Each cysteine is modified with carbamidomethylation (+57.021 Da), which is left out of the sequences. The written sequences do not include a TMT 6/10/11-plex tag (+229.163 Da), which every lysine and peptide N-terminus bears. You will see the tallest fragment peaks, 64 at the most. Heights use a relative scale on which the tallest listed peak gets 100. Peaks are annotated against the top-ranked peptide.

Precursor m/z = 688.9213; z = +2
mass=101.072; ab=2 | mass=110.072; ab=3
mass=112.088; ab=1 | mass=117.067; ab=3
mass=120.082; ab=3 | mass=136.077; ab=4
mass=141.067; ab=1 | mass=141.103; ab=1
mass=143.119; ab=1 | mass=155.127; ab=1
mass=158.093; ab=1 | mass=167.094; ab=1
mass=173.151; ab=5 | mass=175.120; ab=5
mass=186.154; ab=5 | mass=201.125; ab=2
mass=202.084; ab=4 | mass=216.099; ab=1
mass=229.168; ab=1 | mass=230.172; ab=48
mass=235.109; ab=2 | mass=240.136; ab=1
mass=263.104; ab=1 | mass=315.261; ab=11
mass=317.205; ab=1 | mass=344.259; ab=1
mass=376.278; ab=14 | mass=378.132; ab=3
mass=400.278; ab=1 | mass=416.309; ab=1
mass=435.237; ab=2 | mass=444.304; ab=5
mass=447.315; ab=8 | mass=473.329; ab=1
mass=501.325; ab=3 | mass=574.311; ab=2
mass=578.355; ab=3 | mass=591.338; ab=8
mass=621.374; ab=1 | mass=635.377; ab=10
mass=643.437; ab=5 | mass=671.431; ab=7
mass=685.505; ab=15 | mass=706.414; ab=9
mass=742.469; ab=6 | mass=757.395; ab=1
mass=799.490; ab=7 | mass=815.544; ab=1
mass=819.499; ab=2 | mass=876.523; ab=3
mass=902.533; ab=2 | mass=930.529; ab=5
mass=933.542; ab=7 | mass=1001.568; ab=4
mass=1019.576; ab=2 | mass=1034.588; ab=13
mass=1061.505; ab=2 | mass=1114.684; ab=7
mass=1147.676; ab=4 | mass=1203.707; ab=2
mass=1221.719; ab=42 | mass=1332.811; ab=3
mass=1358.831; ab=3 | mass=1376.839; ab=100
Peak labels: 216.099 internal TGG; 230.172 whole tag; 315.261 a1; 376.278 y1; 416.309 a2; 444.304 b2; 447.315 y2; 473.329 a3; 501.325 b3; 578.355 y3; 635.377 y4; 643.437 a5; 671.431 b5; 706.414 y5; 742.469 b6; 799.490 b7; 819.499 y6; 876.523 y7; 902.533 a8; 930.529 b8; 933.542 y8; 1001.568 b9; 1034.588 y9; 1376.839 precursor
Rank 1: LTGGLAGMAK, secure
Chemical formula: C55[13C]8H111N13[15N]2O16S
Mass error: +1.3 ppm
Explained intensity: 65%
Cleavages seen: 9 of 9
Source protein: Dihydrolipoyl dehydrogenase (pdhL, Q0KBV8)
Position in protein: 211-220
Organism: Cupriavidus necator
Precursor neutral mass: 1375.828 Da

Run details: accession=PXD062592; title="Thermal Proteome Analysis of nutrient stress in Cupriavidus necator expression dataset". The material is from Cupriavidus necator H16. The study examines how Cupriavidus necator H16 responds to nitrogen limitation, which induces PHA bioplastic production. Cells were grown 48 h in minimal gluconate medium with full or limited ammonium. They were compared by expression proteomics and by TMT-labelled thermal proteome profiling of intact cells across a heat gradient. Recorded for this sample: strain: H16; material: cells. Protease used: trypsin. The peptides were measured on Q Exactive. Fragment m/z values are singly charged equivalents where a charge could be assigned, and as recorded otherwise.